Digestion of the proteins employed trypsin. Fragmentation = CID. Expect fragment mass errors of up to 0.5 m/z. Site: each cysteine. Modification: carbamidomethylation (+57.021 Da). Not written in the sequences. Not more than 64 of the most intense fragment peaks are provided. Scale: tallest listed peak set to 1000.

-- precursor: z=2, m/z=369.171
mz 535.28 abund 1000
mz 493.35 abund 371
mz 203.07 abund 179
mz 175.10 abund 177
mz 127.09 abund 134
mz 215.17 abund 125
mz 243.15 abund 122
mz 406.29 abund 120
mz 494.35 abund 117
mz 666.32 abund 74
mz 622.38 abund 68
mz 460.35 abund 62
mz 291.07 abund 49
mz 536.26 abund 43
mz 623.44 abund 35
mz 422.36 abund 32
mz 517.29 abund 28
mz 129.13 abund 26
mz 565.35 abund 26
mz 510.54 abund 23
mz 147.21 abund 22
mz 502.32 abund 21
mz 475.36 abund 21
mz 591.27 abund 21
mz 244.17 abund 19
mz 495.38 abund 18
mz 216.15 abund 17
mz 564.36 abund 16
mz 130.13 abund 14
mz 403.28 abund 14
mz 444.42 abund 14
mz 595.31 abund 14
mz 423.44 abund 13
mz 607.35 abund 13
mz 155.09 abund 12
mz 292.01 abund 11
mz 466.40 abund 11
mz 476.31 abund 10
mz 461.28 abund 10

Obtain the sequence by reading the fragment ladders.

For the precursor at m/z 369.171 in charge state 2+, the neutral mass is 736.327 Da.

From a start of water plus a proton (19.018), the y ions read from the C-terminal end:
y1 147.21: +128.19 = K/Q
y ion 406.29: +259.08 = a gap consistent with C(+57.02) + V, or K/Q + M
y ion 535.28: +128.99 = E
y ion 666.32: +131.04 = M
Between the last y ion and the whole peptide (MH+): 71.01 = A

b ladder, starting at 1.007 for a proton, read from the N-terminus:
b2 203.07: +202.06 = a gap consistent with A + M, or D + S, or T + T
b ion 460.35: +257.28 = a gap consistent with A + W, or C(+57.02) + P, or E + K/Q, or R + T
b ion 591.27: +130.92 = M
End of the b ladder to MH+ - H2O: 128.05 = K/Q

Between the cleavages of b 460.35 and y 406.29, by the precursor mass: 128.30 = a gap consistent with K/Q, or A + G

That gives AME[gap 128.30]M(K/Q); these steps do not settle the rest.

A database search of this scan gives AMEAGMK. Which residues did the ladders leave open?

- AG: calculated 128.059, observed 128.30
The whole peptide comes to 736.325 Da, against 736.327 measured.

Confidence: 99%
Peaks accounted for: {"129.13": "y1-H2O", "147.21": "y1", "175.10": "a2", "203.07": "b2", "406.29": "y4", "460.35": "b5", "461.28": "b5 M+1", "517.29": "y5-H2O", "535.28": "y5", "536.26": "y5 M+1", "591.27": "b6", "666.32": "y6"}